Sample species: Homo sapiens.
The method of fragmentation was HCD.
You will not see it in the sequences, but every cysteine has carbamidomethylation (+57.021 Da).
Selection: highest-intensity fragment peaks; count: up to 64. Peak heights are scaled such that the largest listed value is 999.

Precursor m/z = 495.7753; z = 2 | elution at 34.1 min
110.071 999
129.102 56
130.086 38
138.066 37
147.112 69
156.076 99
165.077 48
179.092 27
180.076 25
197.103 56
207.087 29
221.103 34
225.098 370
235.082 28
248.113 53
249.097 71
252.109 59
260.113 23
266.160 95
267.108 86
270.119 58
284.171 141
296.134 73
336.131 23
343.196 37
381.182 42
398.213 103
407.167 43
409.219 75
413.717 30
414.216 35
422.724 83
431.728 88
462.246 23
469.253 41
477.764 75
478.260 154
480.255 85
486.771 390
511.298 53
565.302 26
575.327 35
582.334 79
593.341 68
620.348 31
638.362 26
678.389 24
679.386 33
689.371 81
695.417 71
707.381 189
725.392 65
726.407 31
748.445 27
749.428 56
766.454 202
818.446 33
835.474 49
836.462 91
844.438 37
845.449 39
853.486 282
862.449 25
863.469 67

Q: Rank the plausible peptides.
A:
#1 HSALAINHK [99%]

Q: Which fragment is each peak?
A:
imm(H) 110.071
p-H2O 2+ 486.771
b2 225.098
y8 853.486
y7 766.454
b7 707.381
y2 284.171
y3 398.213
y2-H2O 266.160
y8-NH3 836.462
b5 480.255
b8 2+ 422.724
b7-H2O 689.371
y5 582.334
b4 409.219
b3 296.134
y6 695.417
y1 147.112
b6 593.341
internal NH 252.109
y1-H2O 129.102
y7-NH3 749.428
a2 197.103
y4 511.298
y8-H2O 835.474
b8 isotope 845.449
y1-NH3 130.086
internal SALA 343.196
b8 844.438
b6-H2O 575.327
a7 679.386
b8-H2O 2+ 413.717
b2-H2O 207.087
y5-NH3 565.302
y6-NH3 678.389
b5-H2O 462.246

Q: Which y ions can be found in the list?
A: y1, y2, y3, y4, y5, y6, y7 and y8.

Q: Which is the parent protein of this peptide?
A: CTP synthase 1 (CTPS1, P17812), residues 323 to 331; the same sequence is also encoded elsewhere (other genes: 1).

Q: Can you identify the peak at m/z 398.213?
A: Peak at m/z 398.213, assigned y3: the last 3 residues (NHK), charge 1+.

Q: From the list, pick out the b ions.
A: b2, b3, b4, b5, b6, b7 and b8.